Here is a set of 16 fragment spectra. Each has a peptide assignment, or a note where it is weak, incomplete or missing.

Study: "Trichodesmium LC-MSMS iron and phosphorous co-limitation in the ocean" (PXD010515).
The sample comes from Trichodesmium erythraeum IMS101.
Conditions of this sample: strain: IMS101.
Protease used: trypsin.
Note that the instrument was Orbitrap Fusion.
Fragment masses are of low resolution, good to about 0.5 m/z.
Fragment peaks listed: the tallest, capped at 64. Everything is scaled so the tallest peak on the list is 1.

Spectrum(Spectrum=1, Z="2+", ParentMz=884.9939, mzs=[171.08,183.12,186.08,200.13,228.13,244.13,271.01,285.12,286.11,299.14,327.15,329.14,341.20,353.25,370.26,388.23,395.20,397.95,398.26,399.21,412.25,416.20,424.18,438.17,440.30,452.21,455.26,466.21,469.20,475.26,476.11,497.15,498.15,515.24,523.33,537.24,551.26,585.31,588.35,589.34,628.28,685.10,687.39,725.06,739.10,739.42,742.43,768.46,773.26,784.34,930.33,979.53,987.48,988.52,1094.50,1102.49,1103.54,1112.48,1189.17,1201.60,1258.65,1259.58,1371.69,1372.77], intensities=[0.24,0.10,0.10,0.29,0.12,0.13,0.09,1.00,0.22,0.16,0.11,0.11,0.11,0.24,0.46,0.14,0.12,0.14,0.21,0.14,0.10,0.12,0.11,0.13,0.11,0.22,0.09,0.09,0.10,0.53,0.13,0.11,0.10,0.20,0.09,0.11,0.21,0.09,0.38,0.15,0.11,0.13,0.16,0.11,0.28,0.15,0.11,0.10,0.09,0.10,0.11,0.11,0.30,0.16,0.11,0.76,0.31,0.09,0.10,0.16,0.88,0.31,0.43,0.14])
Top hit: VANILGVN[Deamidated]GNEVISQLK [90%] or VANILGVNGN[Deamidated]EVISQLK [5%]
Fragment annotation for the leading candidate:
| m/z | ion |
|---|---|
| 171.08 | b2 |
| 285.12 | b3 |
| 370.26 | y3-H2O or a4 |
| 388.23 | y3 |
| 398.26 | b4 |
| 475.26 | y4 |
| 476.11 | y4 iso1 |
| 551.26 | b6-NH3 |
| 588.35 | y5 |
| 589.34 | y5 iso1 |
| 687.39 | y6 |
| 987.48 | y9 |
| 988.52 | y9 iso1 |
| 1102.49 | y10 |
| 1103.54 | y10 iso1 |
| 1201.60 | y11 |
| 1258.65 | y12 |
| 1259.58 | y12 iso1 |
| 1371.69 | y13 |
| 1372.77 | y13 iso1 |

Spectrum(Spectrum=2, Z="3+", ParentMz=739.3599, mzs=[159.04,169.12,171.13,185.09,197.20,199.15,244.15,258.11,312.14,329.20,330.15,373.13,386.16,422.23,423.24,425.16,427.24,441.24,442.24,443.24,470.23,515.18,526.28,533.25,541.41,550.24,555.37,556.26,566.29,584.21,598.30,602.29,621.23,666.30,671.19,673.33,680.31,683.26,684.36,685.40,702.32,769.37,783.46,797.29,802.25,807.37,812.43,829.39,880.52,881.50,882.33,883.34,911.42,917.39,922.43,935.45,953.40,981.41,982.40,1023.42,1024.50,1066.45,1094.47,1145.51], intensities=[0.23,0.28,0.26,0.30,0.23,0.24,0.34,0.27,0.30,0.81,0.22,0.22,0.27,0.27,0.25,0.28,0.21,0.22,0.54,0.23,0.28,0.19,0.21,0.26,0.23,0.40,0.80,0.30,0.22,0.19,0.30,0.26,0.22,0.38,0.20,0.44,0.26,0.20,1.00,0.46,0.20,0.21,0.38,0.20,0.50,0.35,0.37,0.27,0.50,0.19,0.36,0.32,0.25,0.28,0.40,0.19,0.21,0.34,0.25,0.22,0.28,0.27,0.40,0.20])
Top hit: LADTC[Carbamidomethyl]DALVLVTDWAQFQK with a sodium ion in place of a proton (+21.982 Da) (unlocalised) [90%]
Fragment annotation:
| m/z | ion |
|---|---|
| 159.04 | immonium W |
| 185.09 | b2 |
| 258.11 | y2-NH3 |
| 373.13 | a4 |
| 422.23 | y3 |
| 533.25 | y4-NH3 or a5 |
| 550.24 | y4 |
| 621.23 | y5 |
| 769.37 | b7 |
| 807.37 | y6 |
| 882.33 | b8 |
| 922.43 | y7 |
| 981.41 | b9 |
| 982.40 | b9 iso1 |
| 1023.42 | y8 |
| 1094.47 | b10 |

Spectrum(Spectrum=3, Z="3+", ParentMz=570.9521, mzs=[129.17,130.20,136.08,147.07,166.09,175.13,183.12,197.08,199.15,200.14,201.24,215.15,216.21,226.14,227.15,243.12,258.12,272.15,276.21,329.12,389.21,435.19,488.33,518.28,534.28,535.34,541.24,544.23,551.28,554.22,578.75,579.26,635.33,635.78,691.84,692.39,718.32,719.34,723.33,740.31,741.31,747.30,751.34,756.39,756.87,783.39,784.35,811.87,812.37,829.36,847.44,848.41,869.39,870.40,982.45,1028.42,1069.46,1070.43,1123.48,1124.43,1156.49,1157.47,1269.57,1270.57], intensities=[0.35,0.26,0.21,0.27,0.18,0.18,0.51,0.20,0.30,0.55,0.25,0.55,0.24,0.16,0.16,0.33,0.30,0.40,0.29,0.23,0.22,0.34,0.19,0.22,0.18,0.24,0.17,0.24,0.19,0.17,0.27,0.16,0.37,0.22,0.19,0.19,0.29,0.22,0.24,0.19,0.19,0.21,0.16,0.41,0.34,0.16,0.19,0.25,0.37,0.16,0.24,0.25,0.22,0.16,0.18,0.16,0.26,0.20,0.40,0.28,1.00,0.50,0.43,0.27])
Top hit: AQEIISSIEAEEIEK, carrying a sodium ion in place of a proton (+21.982 Da) at an undetermined site [90%]
Fragment annotation:
| m/z | ion |
|---|---|
| 147.07 | y1 |
| 200.14 | b2 |
| 258.12 | y2-H2O |
| 276.21 | y2 |
| 329.12 | b3 |
| 389.21 | y3 |
| 435.19 | y7++ |
| 518.28 | y4 |
| 535.34 | y9++ |
| 578.75 | y10++ |
| 635.33 | y11++ |
| 691.84 | y12++ |
| 718.32 | b13++ |
| 740.31 | y6 |
| 747.30 | y13-H2O++ |
| 756.39 | y13++ |
| 869.39 | y7 |
| 870.40 | y7 iso1 |
| 982.45 | y8 |
| 1069.46 | y9 |
| 1070.43 | y9 iso1 |
| 1156.49 | y10 |
| 1157.47 | y10 iso1 |
| 1269.57 | y11 |
| 1270.57 | y11 iso1 |

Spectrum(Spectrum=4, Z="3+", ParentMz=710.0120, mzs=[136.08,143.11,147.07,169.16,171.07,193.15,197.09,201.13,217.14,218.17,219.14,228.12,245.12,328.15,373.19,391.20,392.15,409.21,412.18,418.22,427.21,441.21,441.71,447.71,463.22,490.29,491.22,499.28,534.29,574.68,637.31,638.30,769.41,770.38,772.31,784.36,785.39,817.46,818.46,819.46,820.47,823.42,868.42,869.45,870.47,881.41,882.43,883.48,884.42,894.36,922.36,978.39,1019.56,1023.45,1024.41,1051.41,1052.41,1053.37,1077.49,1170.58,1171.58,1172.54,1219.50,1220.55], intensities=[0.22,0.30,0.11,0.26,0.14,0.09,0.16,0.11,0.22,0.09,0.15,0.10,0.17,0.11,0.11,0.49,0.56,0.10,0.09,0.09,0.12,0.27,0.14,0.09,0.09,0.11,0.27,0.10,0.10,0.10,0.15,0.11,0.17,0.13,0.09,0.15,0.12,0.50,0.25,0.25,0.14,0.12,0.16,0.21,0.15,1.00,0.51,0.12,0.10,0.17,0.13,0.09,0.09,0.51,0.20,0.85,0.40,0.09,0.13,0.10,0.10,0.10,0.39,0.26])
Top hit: no reliable match

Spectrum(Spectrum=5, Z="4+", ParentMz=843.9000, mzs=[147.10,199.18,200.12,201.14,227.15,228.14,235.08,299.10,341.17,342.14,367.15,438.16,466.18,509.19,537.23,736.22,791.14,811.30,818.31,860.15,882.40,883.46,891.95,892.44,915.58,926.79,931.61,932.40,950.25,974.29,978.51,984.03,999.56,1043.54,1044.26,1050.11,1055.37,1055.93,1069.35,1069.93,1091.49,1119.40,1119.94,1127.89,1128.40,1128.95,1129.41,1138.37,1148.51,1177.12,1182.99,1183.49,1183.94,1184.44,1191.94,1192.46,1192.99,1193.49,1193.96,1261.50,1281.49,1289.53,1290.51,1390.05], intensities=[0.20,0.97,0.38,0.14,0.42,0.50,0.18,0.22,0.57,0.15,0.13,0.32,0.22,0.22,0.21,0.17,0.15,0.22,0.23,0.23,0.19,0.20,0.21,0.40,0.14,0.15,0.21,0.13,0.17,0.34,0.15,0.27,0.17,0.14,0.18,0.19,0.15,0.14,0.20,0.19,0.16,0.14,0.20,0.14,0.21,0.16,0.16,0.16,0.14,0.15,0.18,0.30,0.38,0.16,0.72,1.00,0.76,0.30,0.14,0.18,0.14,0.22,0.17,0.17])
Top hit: LINLAAAEGHPSAVMDMSFANQALAC[Carbamidomethyl]EYLVK, carrying a calcium ion in place of two protons (+37.947 Da) at an undetermined site [40%]
Fragment annotation:
| m/z | ion |
|---|---|
| 147.10 | y1 |
| 199.18 | a2 |
| 227.15 | b2 |
| 228.14 | y2-H2O |
| 341.17 | b3 |
| 811.30 | y6 |
| 882.40 | y7 |
| 950.25 | y26+++ |
| 978.51 | y8-NH3 |
| 1192.46 | y21++ |
| 1281.49 | b25++ |
| 1289.53 | y23++ |

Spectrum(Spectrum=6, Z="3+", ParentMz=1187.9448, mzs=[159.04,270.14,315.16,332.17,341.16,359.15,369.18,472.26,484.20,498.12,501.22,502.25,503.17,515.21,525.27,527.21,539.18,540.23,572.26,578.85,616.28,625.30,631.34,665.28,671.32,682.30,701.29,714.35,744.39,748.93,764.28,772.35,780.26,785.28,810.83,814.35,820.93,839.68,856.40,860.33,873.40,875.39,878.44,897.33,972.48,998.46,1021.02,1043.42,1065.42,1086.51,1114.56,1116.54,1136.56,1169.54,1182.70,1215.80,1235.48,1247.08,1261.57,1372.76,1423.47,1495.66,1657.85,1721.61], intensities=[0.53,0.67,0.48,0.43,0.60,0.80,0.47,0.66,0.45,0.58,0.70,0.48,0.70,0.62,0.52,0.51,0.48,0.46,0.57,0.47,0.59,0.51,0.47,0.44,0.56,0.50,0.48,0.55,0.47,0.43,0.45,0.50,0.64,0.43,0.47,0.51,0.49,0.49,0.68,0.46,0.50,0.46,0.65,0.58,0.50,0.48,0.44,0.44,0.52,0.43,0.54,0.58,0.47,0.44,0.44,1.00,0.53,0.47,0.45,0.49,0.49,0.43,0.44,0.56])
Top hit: GTEAIAQTLADKQDAITIIGGGDSVAAVEQLGLGEK plus a sodium ion in place of a proton (+21.982 Da), site not determined [40%]
Fragment annotation:
| m/z | ion |
|---|---|
| 159.04 | b2 |
| 359.15 | b4 |
| 472.26 | b5 |
| 503.17 | y5 |
| 525.27 | b6-H2O |
| 616.28 | y6 |
| 671.32 | b7 |
| 744.39 | y7 |
| 772.35 | b8 |
| 873.40 | y8 |
| 875.39 | b17++ |
| 972.48 | y9 |
| 1043.42 | y10 |
| 1114.56 | y11 |
| 1235.48 | y25++ |

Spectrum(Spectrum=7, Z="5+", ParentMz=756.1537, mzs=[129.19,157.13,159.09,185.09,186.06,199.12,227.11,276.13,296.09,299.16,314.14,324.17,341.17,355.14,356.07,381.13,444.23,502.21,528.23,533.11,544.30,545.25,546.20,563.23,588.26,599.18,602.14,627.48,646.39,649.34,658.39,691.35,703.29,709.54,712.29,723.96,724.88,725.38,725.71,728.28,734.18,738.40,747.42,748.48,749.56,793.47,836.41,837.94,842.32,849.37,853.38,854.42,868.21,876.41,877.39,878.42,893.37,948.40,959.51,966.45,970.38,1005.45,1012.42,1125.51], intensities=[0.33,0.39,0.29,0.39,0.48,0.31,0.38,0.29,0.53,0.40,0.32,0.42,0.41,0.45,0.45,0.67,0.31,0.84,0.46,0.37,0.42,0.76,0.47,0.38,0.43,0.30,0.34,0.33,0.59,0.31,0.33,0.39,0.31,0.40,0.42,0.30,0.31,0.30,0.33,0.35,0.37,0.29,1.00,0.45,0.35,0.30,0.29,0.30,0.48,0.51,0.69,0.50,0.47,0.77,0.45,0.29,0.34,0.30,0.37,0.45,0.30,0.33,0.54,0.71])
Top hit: ANLVGC[Carbamidomethyl]NPGWAC[Carbamidomethyl]ELNIDHHIEAYGLENTVEHSR at M+1 [90%]
Fragment annotation:
| m/z | ion |
|---|---|
| 157.13 | y1-H2O |
| 159.09 | immonium W |
| 186.06 | b2 |
| 299.16 | b3 |
| 528.23 | y4 |
| 627.48 | y5 |
| 728.28 | y6 |
| 842.32 | y7 |

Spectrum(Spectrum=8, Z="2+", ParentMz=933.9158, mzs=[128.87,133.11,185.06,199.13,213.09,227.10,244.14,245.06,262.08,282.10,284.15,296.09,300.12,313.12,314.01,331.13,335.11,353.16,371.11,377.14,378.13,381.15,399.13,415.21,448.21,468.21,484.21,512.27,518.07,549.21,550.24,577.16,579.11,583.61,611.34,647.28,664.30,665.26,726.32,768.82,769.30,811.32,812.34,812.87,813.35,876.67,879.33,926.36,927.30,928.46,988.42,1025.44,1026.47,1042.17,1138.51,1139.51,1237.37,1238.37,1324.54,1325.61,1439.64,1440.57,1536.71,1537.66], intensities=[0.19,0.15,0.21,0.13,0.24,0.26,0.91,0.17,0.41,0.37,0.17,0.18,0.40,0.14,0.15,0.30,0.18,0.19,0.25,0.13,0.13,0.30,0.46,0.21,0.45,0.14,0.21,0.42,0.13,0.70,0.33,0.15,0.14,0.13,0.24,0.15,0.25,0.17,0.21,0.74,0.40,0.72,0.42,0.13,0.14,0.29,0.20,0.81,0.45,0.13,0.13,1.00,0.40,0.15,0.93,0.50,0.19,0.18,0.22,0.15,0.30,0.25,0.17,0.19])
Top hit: DQSPN[Deamidated]SVIVDFDTADDK [70%]
Fragment annotation:
| m/z | ion |
|---|---|
| 227.10 | b2-NH3 |
| 244.14 | b2 |
| 262.08 | y2 |
| 313.12 | b3-H2O |
| 314.01 | b3-NH3 |
| 331.13 | b3 |
| 377.14 | y3 |
| 448.21 | y4 |
| 549.21 | y5 |
| 550.24 | y5 iso1 |
| 647.28 | y6-NH3 |
| 664.30 | y6 |
| 768.82 | y14++ |
| 811.32 | y7 |
| 812.34 | y7 iso1 |
| 812.87 | y15++ |
| 876.67 | y16++ |
| 926.36 | y8 |
| 927.30 | y8 iso1 |
| 1025.44 | y9 |
| 1026.47 | y9 iso1 |
| 1138.51 | y10 |
| 1139.51 | y10 iso1 |
| 1324.54 | y12 |
| 1325.61 | y12 iso1 |
| 1439.64 | y13 |
| 1440.57 | y13 iso1 |
| 1536.71 | y14 |
| 1537.66 | y14 iso1 |

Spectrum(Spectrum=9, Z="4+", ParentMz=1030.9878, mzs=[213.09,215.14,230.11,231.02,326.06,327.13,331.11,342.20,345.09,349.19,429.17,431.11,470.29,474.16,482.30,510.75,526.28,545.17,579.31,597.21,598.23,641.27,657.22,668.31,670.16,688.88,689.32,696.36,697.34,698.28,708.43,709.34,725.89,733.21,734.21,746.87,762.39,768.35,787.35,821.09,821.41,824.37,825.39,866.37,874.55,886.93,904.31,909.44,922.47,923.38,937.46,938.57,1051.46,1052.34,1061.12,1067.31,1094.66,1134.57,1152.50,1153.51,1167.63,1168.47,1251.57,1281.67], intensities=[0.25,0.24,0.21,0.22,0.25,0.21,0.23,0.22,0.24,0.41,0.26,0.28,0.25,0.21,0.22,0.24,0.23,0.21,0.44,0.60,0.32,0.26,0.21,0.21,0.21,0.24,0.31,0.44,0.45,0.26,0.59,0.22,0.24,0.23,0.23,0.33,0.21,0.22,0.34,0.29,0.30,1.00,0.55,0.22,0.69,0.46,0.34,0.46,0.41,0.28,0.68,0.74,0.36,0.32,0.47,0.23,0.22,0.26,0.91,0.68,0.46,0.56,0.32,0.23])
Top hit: RPDIDVQLTENIDSENVNSQTEENQVTETLETETTK at M+1 [70%] or RPDIDVQLTENIDSENVNSQTEEN[Deamidated]QVTETLETETTK [5%] or RPDIDVQLTENIDSENVN[Deamidated]SQTEENQVTETLETETTK [5%]
Fragment annotation for the leading candidate:
| m/z | ion |
|---|---|
| 230.11 | y2-H2O |
| 331.11 | y3-H2O |
| 349.19 | y3 |
| 482.30 | b4 |
| 526.28 | y9++ |
| 579.31 | y5 |
| 597.21 | b5 |
| 598.23 | b5 iso1 |
| 641.27 | b11++ |
| 668.31 | a6 |
| 696.36 | b6 |
| 708.43 | y6 |
| 709.34 | y6 iso1 |
| 821.41 | y7 |
| 824.37 | b7 |
| 825.39 | b7 iso1 |
| 922.47 | y8 |
| 923.38 | y8 iso1 |
| 937.46 | b8 |
| 1051.46 | y9 |
| 1134.57 | b20++ or y10-H2O |
| 1152.50 | y10 |
| 1153.51 | y10 iso1 |
| 1167.63 | b10 |
| 1251.57 | y11 |
| 1281.67 | b11 |

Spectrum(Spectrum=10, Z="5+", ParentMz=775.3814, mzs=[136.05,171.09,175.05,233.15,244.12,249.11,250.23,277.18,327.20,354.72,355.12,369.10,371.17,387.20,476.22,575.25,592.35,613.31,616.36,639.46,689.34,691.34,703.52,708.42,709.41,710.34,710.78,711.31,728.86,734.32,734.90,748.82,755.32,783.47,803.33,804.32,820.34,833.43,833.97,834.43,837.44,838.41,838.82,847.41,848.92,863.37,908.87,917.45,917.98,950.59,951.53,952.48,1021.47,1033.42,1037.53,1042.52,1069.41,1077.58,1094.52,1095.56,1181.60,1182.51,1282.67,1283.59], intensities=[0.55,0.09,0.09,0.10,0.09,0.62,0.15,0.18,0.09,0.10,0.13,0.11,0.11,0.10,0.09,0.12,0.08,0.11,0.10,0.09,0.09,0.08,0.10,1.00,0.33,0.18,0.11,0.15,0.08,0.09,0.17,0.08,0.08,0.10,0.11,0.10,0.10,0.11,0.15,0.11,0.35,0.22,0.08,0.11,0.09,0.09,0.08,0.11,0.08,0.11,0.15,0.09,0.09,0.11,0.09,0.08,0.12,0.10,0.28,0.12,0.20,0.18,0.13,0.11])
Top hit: YIEGEAILLHLSHYGIC[Carbamidomethyl]ASSGSAC[Carbamidomethyl]TSGSLEPSHVLR at M+1 [90%]
Fragment annotation:
| m/z | ion |
|---|---|
| 136.05 | immonium Y |
| 175.05 | y1 |
| 249.11 | a2 |
| 277.18 | b2 |
| 354.72 | y6++ |
| 387.20 | y3 |
| 592.35 | b5 |
| 691.34 | y6-NH3 |
| 708.42 | y6 |
| 709.41 | y6 iso1 |
| 837.44 | y7 |
| 838.41 | y7 iso1 |
| 848.92 | b15++ |
| 950.59 | y8 |
| 1021.47 | b18++ |
| 1037.53 | y9 |
| 1077.58 | y10-NH3 |
| 1094.52 | y10 |
| 1095.56 | y10 iso1 |
| 1181.60 | y11 |
| 1182.51 | y11 iso1 |
| 1282.67 | y12 |
| 1283.59 | y12 iso1 |

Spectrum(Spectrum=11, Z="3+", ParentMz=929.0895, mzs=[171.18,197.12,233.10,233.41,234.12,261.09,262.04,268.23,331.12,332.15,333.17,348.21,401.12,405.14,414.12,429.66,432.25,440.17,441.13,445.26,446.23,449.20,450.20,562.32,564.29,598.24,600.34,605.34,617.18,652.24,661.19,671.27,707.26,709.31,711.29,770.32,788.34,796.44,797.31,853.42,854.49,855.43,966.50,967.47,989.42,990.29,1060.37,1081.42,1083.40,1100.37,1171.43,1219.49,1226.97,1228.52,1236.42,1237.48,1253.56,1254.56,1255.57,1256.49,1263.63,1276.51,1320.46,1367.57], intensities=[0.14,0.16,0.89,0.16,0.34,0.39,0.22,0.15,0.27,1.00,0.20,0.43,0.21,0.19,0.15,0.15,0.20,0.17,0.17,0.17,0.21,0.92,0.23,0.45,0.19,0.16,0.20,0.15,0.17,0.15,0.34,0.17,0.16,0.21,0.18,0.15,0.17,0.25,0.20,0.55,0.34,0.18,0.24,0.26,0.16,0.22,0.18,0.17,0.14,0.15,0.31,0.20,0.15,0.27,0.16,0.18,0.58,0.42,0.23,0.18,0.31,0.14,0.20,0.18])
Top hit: M[Oxidation]IALC[Carbamidomethyl]TTC[Carbamidomethyl]MAEVIGDDLGSFITNSK with a sodium ion in place of a proton (+21.982 Da); the site is not settled [90%]
Fragment annotation:
| m/z | ion |
|---|---|
| 233.10 | a2 |
| 234.12 | y2 |
| 261.09 | b2 |
| 331.12 | y3-NH3 |
| 332.15 | b3 |
| 348.21 | y3 |
| 445.26 | b4 |
| 449.20 | y4 |
| 450.20 | y4 iso1 |
| 562.32 | y5 |
| 605.34 | b5 |
| 709.31 | y6 |
| 796.44 | y7 |
| 853.42 | y8 |
| 854.49 | y8 iso1 |
| 966.50 | y9 |
| 967.47 | b8 |
| 990.29 | y18++ |
| 1081.42 | y10 or b9-NH3 |
| 1171.43 | y21++ |
| 1219.49 | b22++ |
| 1253.56 | y12 |
| 1254.56 | y12 iso1 |
| 1276.51 | b23++ |
| 1320.46 | b11 |

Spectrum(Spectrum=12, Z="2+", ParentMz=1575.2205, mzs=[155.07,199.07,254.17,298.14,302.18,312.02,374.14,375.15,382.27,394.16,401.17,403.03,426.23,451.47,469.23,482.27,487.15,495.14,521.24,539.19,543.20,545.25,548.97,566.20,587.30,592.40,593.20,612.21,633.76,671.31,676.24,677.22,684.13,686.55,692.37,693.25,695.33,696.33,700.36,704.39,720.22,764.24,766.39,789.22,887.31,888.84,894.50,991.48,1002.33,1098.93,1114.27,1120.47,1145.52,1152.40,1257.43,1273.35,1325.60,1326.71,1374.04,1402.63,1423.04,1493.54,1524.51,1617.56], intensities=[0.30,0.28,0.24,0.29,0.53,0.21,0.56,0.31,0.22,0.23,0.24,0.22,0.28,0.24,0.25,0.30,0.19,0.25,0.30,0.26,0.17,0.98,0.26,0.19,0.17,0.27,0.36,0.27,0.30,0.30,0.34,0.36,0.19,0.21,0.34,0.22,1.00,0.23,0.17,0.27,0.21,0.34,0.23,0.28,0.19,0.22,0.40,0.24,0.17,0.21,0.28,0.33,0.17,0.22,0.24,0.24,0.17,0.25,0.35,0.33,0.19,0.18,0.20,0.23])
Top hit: VGVPEPGFYTEIFNSDAGNYGGSNMGNLGGK at M+1 [60%]
Fragment annotation:
| m/z | ion |
|---|---|
| 374.14 | y4 |
| 482.27 | b5 |
| 545.25 | y6 |
| 676.24 | y7 |
| 991.48 | y11 |
| 1325.60 | y14 |
| 1493.54 | y16-H2O |

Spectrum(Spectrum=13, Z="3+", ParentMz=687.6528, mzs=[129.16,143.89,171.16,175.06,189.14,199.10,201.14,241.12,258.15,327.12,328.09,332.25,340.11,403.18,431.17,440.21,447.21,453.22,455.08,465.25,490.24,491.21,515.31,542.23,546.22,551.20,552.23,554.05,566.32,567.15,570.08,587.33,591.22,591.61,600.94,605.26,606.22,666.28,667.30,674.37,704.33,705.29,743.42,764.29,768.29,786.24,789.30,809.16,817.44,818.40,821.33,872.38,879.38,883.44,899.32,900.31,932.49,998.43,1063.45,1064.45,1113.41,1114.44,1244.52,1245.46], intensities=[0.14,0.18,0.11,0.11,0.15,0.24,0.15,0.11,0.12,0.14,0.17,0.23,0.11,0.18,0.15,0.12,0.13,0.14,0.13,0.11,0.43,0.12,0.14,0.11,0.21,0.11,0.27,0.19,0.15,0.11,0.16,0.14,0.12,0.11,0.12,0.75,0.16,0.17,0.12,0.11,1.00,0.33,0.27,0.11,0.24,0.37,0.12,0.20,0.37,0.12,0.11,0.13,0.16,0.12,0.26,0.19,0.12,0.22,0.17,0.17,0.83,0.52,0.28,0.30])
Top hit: DTETSN[Deamidated]HLVDMIVDSAGQK [95%]
Fragment annotation:
| m/z | ion |
|---|---|
| 189.14 | a2 |
| 199.10 | b2-H2O |
| 258.15 | y2-NH3 |
| 328.09 | b3-H2O |
| 332.25 | y3 |
| 403.18 | y4 |
| 447.21 | b4 |
| 490.24 | y5 |
| 491.21 | y5 iso1 |
| 605.26 | y6 |
| 606.22 | y6 iso1 |
| 704.33 | y7 |
| 705.29 | y7 iso1 |
| 764.29 | y14++ |
| 768.29 | b7-H2O |
| 786.24 | b7 |
| 817.44 | y8 |
| 818.40 | y8 iso1 |
| 899.32 | b8 |
| 900.31 | b8 iso1 |
| 998.43 | b9 |
| 1063.45 | y10 |
| 1113.41 | b10 |
| 1114.44 | b10 iso1 |
| 1244.52 | b11 |

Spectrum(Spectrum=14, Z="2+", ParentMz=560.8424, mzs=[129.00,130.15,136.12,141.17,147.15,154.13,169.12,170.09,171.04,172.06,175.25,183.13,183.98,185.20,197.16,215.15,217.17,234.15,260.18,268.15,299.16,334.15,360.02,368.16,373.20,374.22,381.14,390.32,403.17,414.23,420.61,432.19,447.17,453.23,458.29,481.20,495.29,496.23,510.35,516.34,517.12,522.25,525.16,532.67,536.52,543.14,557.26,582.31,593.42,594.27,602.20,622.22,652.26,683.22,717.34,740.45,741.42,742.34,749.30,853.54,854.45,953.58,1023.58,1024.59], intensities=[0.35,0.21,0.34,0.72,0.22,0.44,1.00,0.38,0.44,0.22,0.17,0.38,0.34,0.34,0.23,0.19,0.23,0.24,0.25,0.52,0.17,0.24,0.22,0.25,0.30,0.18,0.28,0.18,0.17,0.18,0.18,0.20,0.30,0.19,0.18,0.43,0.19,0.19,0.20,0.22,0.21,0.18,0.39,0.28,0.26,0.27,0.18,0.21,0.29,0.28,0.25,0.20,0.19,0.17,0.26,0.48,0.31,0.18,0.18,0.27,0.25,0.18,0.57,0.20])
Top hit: PAVIFGYLLK [99%]
Fragment annotation:
| m/z | ion |
|---|---|
| 136.12 | immonium Y |
| 141.17 | a2 |
| 147.15 | y1 |
| 169.12 | b2 |
| 260.18 | y2 |
| 268.15 | b3 |
| 373.20 | y3 |
| 381.14 | b4 |
| 510.35 | b5-H2O |
| 593.42 | y5 |
| 740.45 | y6 |
| 853.54 | y7 |
| 1023.58 | y9 |
| 1024.59 | y9 iso1 |

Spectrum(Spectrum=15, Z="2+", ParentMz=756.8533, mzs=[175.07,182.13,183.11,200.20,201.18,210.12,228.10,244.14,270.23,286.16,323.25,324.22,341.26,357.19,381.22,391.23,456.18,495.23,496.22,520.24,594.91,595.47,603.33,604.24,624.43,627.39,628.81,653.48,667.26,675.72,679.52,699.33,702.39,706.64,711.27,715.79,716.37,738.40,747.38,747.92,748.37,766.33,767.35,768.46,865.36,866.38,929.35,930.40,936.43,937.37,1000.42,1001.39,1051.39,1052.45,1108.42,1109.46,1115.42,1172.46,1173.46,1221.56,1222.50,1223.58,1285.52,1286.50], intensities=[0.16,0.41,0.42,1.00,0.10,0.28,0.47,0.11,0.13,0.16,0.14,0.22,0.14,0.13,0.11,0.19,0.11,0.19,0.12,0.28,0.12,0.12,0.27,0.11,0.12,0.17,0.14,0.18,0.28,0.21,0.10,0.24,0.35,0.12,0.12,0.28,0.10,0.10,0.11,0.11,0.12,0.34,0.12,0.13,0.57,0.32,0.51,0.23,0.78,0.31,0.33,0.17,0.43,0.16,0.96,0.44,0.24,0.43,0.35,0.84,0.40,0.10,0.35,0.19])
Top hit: QVLGN[Deamidated]AYVM[Oxidation]ESER [98%]
Fragment annotation:
| m/z | ion |
|---|---|
| 175.07 | y1 |
| 200.20 | a2 |
| 210.12 | b2-H2O |
| 228.10 | b2 |
| 286.16 | y2-H2O |
| 323.25 | b3-H2O |
| 324.22 | b3-NH3 |
| 341.26 | b3 |
| 381.22 | b4-NH3 |
| 391.23 | y3 |
| 495.23 | b5-H2O |
| 520.24 | y4 |
| 667.26 | y5 |
| 747.38 | b7 |
| 747.92 | precursor-H2O++ |
| 766.33 | y6 |
| 767.35 | y6 iso1 |
| 929.35 | y7 |
| 930.40 | y7 iso1 |
| 1000.42 | y8 |
| 1001.39 | y8 iso1 |
| 1115.42 | y9 |
| 1172.46 | y10 |
| 1173.46 | y10 iso1 |
| 1285.52 | y11 |
| 1286.50 | y11 iso1 |

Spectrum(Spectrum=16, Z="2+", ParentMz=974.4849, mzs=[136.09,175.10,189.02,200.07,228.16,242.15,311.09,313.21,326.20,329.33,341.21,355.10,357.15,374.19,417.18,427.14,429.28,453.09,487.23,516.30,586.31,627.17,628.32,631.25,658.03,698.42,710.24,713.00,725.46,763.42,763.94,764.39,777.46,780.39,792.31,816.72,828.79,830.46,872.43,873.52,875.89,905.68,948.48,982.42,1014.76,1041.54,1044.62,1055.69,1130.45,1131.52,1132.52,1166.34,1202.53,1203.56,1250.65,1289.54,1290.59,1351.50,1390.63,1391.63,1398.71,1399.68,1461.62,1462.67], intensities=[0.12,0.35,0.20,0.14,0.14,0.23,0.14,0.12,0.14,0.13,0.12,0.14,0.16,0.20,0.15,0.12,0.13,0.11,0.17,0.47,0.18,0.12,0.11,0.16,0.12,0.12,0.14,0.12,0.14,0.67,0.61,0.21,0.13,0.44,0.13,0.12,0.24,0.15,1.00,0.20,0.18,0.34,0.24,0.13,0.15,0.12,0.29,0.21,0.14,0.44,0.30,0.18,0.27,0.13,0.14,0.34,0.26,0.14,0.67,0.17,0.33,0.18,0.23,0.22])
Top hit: TSANIATSASGN[Deamidated]GLADVLER [90%]
Fragment annotation:
| m/z | ion |
|---|---|
| 175.10 | y1 |
| 189.02 | b2 |
| 242.15 | b3-H2O |
| 357.15 | b4-NH3 |
| 374.19 | b4 |
| 417.18 | y3 |
| 487.23 | b5 |
| 516.30 | y4 |
| 631.25 | y5 |
| 872.43 | y8 |
| 873.52 | y8 iso1 |
| 1044.62 | y10 |
| 1131.52 | y11 |
| 1132.52 | y11 iso1 |
| 1202.53 | y12 |
| 1203.56 | y12 iso1 |
| 1289.54 | y13 |
| 1290.59 | y13 iso1 |
| 1390.63 | y14 |
| 1391.63 | y14 iso1 |
| 1461.62 | y15 |
| 1462.67 | y15 iso1 |